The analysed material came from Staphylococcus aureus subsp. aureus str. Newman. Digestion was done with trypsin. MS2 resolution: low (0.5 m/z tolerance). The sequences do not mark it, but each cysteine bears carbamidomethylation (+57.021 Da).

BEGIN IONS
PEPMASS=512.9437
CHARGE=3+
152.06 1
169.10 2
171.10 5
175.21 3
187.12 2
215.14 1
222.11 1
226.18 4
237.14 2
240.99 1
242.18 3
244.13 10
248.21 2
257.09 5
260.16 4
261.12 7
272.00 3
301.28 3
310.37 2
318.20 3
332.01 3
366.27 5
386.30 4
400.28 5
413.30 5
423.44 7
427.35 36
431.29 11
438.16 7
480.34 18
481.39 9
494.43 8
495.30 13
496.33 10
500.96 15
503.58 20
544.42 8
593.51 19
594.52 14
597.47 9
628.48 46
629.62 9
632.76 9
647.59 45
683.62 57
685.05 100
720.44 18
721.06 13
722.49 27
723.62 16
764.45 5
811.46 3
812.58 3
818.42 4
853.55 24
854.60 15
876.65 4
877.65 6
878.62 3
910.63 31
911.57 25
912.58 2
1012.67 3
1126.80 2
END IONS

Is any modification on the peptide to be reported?
No, nothing to report.

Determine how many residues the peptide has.
15 residues in total.

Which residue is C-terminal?
K = lysine.

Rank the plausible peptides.
PALGSVHGPYKGEPK [0.99]

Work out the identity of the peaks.
169.10 (b2) | 226.18 (y2-H2O) | 244.13 (y2) | 438.16 (y8++) | 628.48 (y12++) | 647.59 (b13++) | 685.05 (y13++) | 720.44 (y14++) | 818.42 (y7) | 1012.67 (y9)

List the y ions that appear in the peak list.
y2, y7, y8, y9, y12, y13 and y14.

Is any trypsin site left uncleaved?
Yes; the enzyme missed 1, after K11.

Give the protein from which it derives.
Fructose-bisphosphate aldolase (fba, P67477), residues 175 to 189.

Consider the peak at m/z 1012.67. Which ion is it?
The ion y9 gives the peak at m/z 1012.67; it corresponds to the last 9 residues (HGPYKGEPK), charge 1+.